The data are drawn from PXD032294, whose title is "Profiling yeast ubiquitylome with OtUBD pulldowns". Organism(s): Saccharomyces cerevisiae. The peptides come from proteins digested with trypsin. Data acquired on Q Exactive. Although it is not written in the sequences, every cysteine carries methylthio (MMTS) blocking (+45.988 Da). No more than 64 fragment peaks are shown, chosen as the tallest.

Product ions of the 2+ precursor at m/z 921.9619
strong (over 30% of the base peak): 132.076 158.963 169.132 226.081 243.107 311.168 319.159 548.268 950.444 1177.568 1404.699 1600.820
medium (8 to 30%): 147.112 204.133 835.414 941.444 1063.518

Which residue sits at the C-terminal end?
K (lysine).

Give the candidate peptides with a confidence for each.
NQPVNINLDSSITQDGK - 99%

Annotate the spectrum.
147.112 is y1+; 204.133 is y2+; 226.081 is b2-NH3+; 243.107 is b2+; 311.168 is PVN internal; 319.159 is y3+; 548.268 is y5+; 835.414 is y8+; 950.444 is y9+; 1063.518 is y10+; 1177.568 is y11+; 1404.699 is y13+; 1600.820 is y15+

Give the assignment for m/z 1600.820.
That's y15+ at m/z 1600.820, in other words the last 15 residues (PVNINLDSSITQDGK), charge 1+.

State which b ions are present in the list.
b2.

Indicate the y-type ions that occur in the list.
y1, y2, y3, y5, y8, y9, y10, y11, y13 and y15.

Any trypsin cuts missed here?
No site was missed.